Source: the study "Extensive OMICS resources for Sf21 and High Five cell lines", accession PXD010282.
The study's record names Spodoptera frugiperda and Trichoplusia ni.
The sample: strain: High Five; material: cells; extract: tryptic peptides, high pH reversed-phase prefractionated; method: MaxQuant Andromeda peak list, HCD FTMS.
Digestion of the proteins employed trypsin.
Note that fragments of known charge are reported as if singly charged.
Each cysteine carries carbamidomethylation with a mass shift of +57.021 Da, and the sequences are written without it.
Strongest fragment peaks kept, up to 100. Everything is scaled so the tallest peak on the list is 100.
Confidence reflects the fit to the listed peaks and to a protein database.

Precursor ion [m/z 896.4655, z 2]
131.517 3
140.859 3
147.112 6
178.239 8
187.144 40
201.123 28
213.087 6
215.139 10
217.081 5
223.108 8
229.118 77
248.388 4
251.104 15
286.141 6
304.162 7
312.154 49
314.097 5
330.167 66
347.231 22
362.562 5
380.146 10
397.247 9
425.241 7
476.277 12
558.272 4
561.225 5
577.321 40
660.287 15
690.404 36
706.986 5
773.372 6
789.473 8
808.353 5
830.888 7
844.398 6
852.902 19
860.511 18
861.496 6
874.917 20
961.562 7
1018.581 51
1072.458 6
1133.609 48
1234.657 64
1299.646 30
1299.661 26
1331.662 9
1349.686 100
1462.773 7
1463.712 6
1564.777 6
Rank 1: VETIDTDGTAVITESLK (confident)
PTMs: none | Elemental formula: C76H130N18O31 | Share of listed intensity explained: 73% | Cleavages seen: 14 of 16 | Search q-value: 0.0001 | Species: Trichoplusia ni | Precursor neutral mass: 1790.916 Da
Matched peaks: 147.112: y1; 187.144: internal TI-CO; 201.123: a2; 215.139: internal TI; 217.081: internal DT; 229.118: b2; 312.154: b3-H2O; 330.167: b3; 347.231: y3; 425.241: b4-H2O; 476.277: y4; 558.272: b5; 577.321: y5; 690.404: y6; 789.473: y7; 860.511: y8; 961.562: y9; 1018.581: y10; 1133.609: y11; 1234.657: y12; 1331.662: y13-H2O; 1349.686: y13; 1462.773: y14